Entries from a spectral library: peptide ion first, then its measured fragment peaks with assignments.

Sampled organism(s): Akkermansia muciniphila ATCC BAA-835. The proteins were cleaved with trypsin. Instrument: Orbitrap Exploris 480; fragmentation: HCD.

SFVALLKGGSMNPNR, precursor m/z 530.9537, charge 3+
	101.071 0.018
	102.055 0.027
	104.053 0.043 <M immonium>
	110.072 0.024
	120.081 0.168 <F immonium>
	129.102 0.462
	136.076 0.021
	143.118 0.044 <internal VA-CO>
	147.113 0.025
	157.134 0.056 <internal AL-CO>
	162.091 0.040
	169.098 0.017
	169.134 0.037
	171.113 0.099 <internal VA>
	173.128 0.204
	175.119 0.060 <y(1)>
	185.129 0.082 <internal AL>
	185.165 0.026
	193.612 0.024 <y(3)²⁺>
	197.129 0.022
	197.165 0.018
	199.182 0.024 <internal LL-CO>
	201.122 0.044
	203.103 0.024
	207.113 1.000 <a(2)>
	215.139 0.051
	217.139 0.025
	219.150 0.030
	227.174 0.017 <internal LL>
	231.098 0.023
	233.165 0.019
	235.108 0.440 <b(2)>
	239.176 0.023
	242.187 0.110 <internal LK>
	284.197 0.163 <internal VAL>
	289.159 0.019 <y(2)>
	298.213 0.031 <internal ALL>
	326.175 0.019
	334.177 0.096 <b(3)>
	369.188 0.032 <y(3)-NH3>
	369.285 0.017
	377.202 0.018
	386.215 0.155 <y(3)>
	397.281 0.022 <internal VALL>
	405.214 0.031 <b(4)>
	424.712 0.023
	431.247 0.127
	472.227 0.035 <y(9)-NH3²⁺>
	480.738 0.354 <y(9)²⁺>
	480.826 0.016
	500.258 0.094 <y(4)>
	505.258 0.020
	506.246 0.027
	524.766 0.035
	525.294 0.026
	537.280 0.226 <y(10)²⁺>
	581.313 0.017
	585.314 0.019 <y(11)-NH3²⁺>
	593.822 0.154 <y(11)²⁺>
	602.822 0.021
	604.349 0.032
	620.830 0.029 <y(12)-NH3²⁺>
	621.266 0.018
	629.340 0.434 <y(12)²⁺>
	631.298 0.030 <y(5)>
	657.372 0.018
	658.338 0.024
	665.879 0.039
	666.838 0.019
	667.338 0.037
	670.369 0.020
	673.883 0.032
	678.340 0.016
	678.876 0.333 <y(13)²⁺>
	687.334 0.046
	693.392 0.027
	696.346 0.064
	718.327 0.041 <y(6)>
	723.379 0.032
	723.880 0.057
	734.349 0.017
	739.396 0.027
	764.424 0.030
	775.351 0.109 <y(7)>
	787.902 0.016
	788.396 0.020
	815.360 0.025
	823.417 0.026
	823.922 0.037
	832.372 0.780 <y(8)>
	848.417 0.016
	849.381 0.045
	861.488 0.050
	920.416 0.102
	943.452 0.016
	960.467 0.321 <y(9)>
	1047.614 0.018
	1048.551 0.039
	1049.575 0.019
	1073.557 0.080 <y(10)>
Match probability: 0.99

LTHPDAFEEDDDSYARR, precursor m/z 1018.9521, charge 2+
	110.071 0.163 <H immonium>
	113.210 0.058
	113.220 0.091
	113.227 0.050
	113.265 0.036
	113.276 0.055
	113.283 0.041
	175.119 0.198 <y(1)>
	209.103 0.026
	308.173 0.043
	334.187 0.081 <b(3)-H2O>
	352.199 0.176 <b(3)>
	391.209 0.039 <internal YAR>
	409.222 0.034
	419.204 0.026
	437.213 0.054
	496.247 0.031
	506.234 0.075
	524.245 0.134
	564.276 0.206 <b(5)>
	615.299 0.067
	625.283 0.042
	633.308 0.105
	634.327 0.039
	635.322 0.034 <b(6)>
	643.292 0.185
	652.352 0.307 <y(5)>
	652.477 0.031
	661.306 0.251
	662.298 0.031
	680.308 0.029
	737.316 0.248 <y(12)²⁺>
	743.406 0.034
	750.355 0.027 <y(6)-NH3>
	757.372 0.040
	767.375 0.209 <y(6)>
	800.897 0.029
	834.847 0.037 <y(14)-NH3²⁺>
	837.419 0.025
	843.354 0.286 <y(14)²⁺>
	865.389 0.031 <y(7)-NH3>
	865.926 0.033
	866.410 0.032
	869.420 0.050
	882.409 0.178 <y(7)>
	894.373 0.034
	897.927 0.079
	902.900 0.031
	903.379 0.079 <y(15)-NH3²⁺>
	910.522 0.051
	911.012 0.055
	911.428 0.055 <b(8)>
	911.884 0.218 <y(15)²⁺>
	933.611 0.046
	934.607 0.069
	935.603 0.103
	940.911 0.054
	945.450 0.037
	954.469 0.100
	954.947 0.038
	958.543 0.027
	962.400 0.026 <y(16)²⁺>
	969.481 0.049
	977.993 0.376
	980.441 0.026
	986.996 0.796
	987.977 0.025
	988.459 0.039
	988.950 0.057
	996.952 0.081
	998.434 0.027
	1000.982 0.045
	1001.456 0.124
	1009.579 0.112
	1009.974 1.000
	1010.921 0.200
	1011.456 0.030
	1029.530 0.039
	1040.462 0.025 <b(9)>
	1093.523 0.032
	1126.472 0.045 <y(9)>
	1155.499 0.088 <b(10)>
	1270.513 0.140 <b(11)>
	1279.625 0.027
	1312.682 0.285
	1339.655 0.029
	1376.688 0.366
	1385.534 0.164 <b(12)>
	1395.786 0.033
	1443.297 0.030
	1450.794 0.029
	1455.629 0.039 <y(12)-H2O>
	1456.595 0.029 <y(12)-NH3>
	1473.640 0.132 <y(12)>
	1511.594 0.027
	1513.741 0.063
	1536.753 0.032
	1668.684 0.056 <y(14)-NH3>
	1685.704 0.052 <y(14)>
	1862.801 0.039 <b(16)>
Match probability: 0.99